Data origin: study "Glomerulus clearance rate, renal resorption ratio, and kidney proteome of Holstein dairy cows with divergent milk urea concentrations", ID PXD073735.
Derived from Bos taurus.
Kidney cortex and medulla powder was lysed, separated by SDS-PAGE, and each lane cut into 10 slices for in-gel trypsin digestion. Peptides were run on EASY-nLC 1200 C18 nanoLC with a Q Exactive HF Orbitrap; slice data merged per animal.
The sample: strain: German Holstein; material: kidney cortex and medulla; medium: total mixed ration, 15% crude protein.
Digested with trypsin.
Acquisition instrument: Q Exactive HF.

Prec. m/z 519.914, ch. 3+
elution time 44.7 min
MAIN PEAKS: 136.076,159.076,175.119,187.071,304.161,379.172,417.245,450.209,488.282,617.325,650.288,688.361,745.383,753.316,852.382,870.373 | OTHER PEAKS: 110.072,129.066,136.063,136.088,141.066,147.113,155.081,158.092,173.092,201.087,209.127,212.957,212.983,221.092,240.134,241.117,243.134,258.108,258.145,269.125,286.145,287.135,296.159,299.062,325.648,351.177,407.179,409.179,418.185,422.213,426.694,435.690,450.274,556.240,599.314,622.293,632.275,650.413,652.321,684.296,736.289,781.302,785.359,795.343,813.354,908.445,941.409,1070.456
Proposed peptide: [Formyl]-VGGHAAEYGAEALER (confidence 0.85) or anything else (confidence 0.15)
Mods: formylation on the N-terminus; Chemical formula: C66H100N20O24; Theoretical neutral mass: 1556.7219 Da; Intensity explained: 75%; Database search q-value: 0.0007; Order not fixed by the main ion series: V1-H4, A6-E7
Annotated peaks: 110.072 [H immonium], 129.066 [int GA], 136.076 [Y immonium], 158.092 [y1-17], 173.092 [int AE-28], 175.119 [y1], 201.087 [int AE], 209.127 [y3(2+)], 221.092 [int YG], 243.134 [int LE], 258.108 [int GAE], 287.135 [y2-17], 304.161 [y2], 325.648 [b7(2+)], 351.177 [a4], 379.172 [b4], 407.179 [b8(2+)], 409.179 [int HAAE], 417.245 [y3], 422.213 [a5], 435.690 [b9(2+)], 450.209 [b5], 488.282 [y4], 599.314 [y5-18], 617.325 [y5], 622.293 [a7], 632.275 [b7-18], 650.288 [b7], 688.361 [y6], 745.383 [y7], 785.359 [a8], 795.343 [b8-18], 813.354 [b8], 870.373 [b9], 908.445 [y8], 941.409 [b10], 1070.456 [b11]